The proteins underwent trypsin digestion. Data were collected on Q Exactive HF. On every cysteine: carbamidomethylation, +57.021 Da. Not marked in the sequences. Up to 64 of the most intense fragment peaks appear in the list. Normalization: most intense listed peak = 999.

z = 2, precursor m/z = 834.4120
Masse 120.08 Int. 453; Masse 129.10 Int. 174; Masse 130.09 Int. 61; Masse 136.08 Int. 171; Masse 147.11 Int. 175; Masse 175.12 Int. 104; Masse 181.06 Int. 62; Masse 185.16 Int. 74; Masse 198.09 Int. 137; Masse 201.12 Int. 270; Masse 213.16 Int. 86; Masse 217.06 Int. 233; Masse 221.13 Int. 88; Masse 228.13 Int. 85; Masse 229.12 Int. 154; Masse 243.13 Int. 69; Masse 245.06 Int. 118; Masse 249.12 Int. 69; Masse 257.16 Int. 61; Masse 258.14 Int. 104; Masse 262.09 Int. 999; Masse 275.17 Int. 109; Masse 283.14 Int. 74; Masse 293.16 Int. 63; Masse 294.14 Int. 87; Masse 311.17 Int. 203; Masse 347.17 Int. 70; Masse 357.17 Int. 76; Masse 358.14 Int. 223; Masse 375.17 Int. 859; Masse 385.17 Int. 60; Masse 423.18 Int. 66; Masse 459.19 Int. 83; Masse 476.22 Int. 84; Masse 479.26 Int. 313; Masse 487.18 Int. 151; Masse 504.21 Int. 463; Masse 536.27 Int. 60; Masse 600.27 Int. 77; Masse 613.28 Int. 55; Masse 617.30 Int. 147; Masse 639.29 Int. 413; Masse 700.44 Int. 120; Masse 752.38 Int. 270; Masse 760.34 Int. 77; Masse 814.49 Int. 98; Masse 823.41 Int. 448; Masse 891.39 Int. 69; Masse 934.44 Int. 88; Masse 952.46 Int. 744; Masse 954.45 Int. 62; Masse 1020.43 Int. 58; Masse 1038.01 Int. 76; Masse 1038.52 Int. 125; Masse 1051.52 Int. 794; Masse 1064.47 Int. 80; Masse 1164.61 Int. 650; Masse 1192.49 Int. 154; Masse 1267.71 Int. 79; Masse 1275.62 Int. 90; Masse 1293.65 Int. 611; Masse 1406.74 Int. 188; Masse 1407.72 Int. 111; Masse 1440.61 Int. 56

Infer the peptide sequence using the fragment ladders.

Charge 2+ and m/z 834.4120 put the neutral mass of the precursor at 1666.809 Da.

y series, C-terminal end first, starting from the mass of water plus a proton (19.018):
y1 147.11: +128.09 = K
y2 275.17: +128.06 = Q
y4 479.26: +204.09 = perhaps F + G (order unknown)
y5 639.29: +160.03 = C(+57.02)
y6 752.38: +113.09 = L/I
y7 823.41: +71.03 = A
y8 952.46: +129.05 = E
y9 1051.52: +99.06 = V
y10 1164.61: +113.09 = L/I
y11 1293.65: +129.04 = E
y12 1406.74: +113.09 = L/I
Between the last y ion and the whole peptide (MH+): 261.08 = perhaps C(+57.02) + T, or M(+15.99) + N (order unknown)

b ions, from the N-terminus, starting at a proton (1.007):
b2 262.09: +261.08 = perhaps C(+57.02) + T, or M(+15.99) + N (order unknown)
b3 375.17: +113.08 = L/I
b4 504.21: +129.04 = E
b5 617.30: +113.09 = L/I

From these steps alone: [261.08]LELVEALC[204.09]QK. I and L are not distinguished.

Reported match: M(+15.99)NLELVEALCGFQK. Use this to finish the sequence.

M(+15.99)N weighs 261.078, for the gap of 261.08.
GF weighs 204.090, for the gap of 204.09.
Its calculated mass is 1666.806 Da, and the precursor gives 1666.809.

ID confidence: secure
Labelled peaks: 120.08 immonium F | 129.10 y1-H2O | 130.09 y1-NH3 | 147.11 y1 | 185.16 int. LV-CO | 198.09 b2-CH4SO | 201.12 int. VE-CO | 213.16 int. LV | 228.13 int. NL | 229.12 int. VE | 243.13 int. LE | 245.06 b2-NH3 | 257.16 y2-H2O | 258.14 y2-NH3 | 262.09 b2 | 275.17 y2 | 311.17 b3-CH4SO | 347.17 a3 | 358.14 b3-NH3 | 375.17 b3 | 476.22 a4 | 479.26 y4 | 487.18 b4-NH3 | 504.21 b4 | 600.27 b5-NH3 | 617.30 b5 | 639.29 y5 | 752.38 y6 | 823.41 y7 | 934.44 y8-H2O | 952.46 y8 | 1051.52 y9 | 1164.61 y10 | 1293.65 y11 | 1406.74 y12